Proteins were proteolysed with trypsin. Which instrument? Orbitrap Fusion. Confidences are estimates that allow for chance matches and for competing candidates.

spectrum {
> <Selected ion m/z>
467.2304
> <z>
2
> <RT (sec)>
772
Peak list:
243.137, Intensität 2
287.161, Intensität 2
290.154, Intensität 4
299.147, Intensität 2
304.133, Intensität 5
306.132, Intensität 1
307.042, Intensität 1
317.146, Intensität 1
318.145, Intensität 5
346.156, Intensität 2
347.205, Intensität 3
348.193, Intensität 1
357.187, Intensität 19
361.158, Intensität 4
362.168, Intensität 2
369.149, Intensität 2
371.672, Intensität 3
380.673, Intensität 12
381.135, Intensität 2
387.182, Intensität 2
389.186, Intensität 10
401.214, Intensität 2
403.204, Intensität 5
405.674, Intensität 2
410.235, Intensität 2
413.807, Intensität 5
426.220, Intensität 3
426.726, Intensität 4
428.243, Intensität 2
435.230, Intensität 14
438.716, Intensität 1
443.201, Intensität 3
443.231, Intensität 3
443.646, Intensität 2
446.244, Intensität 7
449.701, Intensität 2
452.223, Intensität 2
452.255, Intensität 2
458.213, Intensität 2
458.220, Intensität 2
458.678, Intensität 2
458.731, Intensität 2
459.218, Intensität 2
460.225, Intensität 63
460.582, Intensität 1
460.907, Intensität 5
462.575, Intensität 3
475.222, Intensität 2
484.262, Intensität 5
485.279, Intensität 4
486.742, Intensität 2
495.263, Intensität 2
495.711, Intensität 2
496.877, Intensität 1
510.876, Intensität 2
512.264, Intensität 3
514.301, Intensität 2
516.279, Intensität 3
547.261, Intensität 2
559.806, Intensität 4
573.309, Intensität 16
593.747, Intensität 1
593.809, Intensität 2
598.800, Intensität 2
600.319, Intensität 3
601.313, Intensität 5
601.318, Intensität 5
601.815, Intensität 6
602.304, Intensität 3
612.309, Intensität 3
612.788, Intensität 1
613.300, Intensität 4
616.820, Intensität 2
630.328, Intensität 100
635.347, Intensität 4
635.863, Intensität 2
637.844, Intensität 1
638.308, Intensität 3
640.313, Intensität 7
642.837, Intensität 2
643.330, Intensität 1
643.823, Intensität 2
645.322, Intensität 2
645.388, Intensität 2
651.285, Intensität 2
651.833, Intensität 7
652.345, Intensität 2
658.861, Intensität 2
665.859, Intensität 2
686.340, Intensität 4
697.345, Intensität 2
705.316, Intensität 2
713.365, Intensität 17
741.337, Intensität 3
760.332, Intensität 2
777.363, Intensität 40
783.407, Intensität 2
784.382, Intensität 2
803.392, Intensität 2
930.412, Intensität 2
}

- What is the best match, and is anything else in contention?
  1. GVM(ox)GIGNNR: confident, 99%

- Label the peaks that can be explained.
  403.204 (y3) | 460.225 (y4) | 573.309 (y5) | 287.161 (y5^2) | 630.328 (y6) | 777.363 (y7) | 389.186 (y7^2) | 438.716 (y8^2) | 304.133 (b3) | 361.158 (b4) | 443.201 (y4-17) | 613.300 (y6-17) | 713.365 (y7-64) | 760.332 (y7-17) | 357.187 (y7-64^2) | 380.673 (y7-17^2) | 741.337 (b8-18) | 435.230 (prec-64^2) | 458.220 (prec-18^2) | 318.145 (int M(ox)GI)

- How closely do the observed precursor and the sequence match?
  Theory gives m/z 467.2322; the error is then -3.8 ppm.

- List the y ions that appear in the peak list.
  y3, y4, y5, y6, y7 and y8.